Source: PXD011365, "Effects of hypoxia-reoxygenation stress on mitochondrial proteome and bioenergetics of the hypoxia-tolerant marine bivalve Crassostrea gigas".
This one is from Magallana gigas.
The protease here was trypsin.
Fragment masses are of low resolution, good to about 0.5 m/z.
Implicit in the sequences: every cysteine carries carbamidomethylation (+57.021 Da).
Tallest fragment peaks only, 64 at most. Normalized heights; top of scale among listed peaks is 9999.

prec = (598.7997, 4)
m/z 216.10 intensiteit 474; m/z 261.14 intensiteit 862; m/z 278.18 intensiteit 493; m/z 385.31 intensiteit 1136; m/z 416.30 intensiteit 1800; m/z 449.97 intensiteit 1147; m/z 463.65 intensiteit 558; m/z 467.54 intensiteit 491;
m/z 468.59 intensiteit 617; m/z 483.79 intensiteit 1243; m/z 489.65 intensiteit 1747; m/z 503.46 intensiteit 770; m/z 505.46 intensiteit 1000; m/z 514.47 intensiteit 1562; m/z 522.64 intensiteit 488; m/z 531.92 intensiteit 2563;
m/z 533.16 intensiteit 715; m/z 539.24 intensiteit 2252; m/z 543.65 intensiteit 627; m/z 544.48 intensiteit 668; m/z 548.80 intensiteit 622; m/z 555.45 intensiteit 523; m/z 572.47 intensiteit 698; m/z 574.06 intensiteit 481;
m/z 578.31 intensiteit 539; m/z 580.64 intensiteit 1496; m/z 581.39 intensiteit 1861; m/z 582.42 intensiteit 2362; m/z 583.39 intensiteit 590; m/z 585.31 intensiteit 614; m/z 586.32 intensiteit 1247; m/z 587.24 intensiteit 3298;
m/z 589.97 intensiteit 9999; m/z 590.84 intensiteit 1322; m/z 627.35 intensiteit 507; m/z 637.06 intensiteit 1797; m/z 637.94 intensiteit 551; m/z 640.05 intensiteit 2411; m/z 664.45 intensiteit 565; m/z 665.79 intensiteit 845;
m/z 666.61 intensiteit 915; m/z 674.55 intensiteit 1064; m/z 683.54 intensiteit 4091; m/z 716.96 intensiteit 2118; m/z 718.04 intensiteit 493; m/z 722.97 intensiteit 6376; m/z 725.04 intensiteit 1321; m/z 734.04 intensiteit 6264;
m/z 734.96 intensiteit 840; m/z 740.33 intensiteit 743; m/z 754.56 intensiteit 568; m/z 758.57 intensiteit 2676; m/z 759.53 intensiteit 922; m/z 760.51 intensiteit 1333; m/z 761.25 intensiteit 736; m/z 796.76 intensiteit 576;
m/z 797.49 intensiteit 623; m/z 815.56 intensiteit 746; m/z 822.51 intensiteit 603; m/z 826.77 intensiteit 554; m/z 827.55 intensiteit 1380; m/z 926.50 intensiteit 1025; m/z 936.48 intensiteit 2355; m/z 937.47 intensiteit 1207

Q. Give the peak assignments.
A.
| m/z | ion |
|---|---|
| 722.97 | y21(3+) |
| 734.04 | y15(2+) |
| 683.54 | y14(2+) |
| 531.92 | y11(2+) |
| 640.05 | y13(2+) |
| 582.42 | y12(2+) |
| 514.47 | b9(2+) |
| 827.55 | b7 |
| 760.51 | y22(3+) |
| 926.50 | b8 |
| 665.79 | b12(2+) |
| 740.33 | b6 |
| 216.10 | y4(2+) |

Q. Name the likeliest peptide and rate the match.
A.
1. ILERVESVTSDTGATSGEEGKAR	0.90

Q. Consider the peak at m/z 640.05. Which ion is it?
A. At m/z 640.05: y13(2+), corresponding to the last 13 residues (DTGATSGEEGKAR), charge 2+.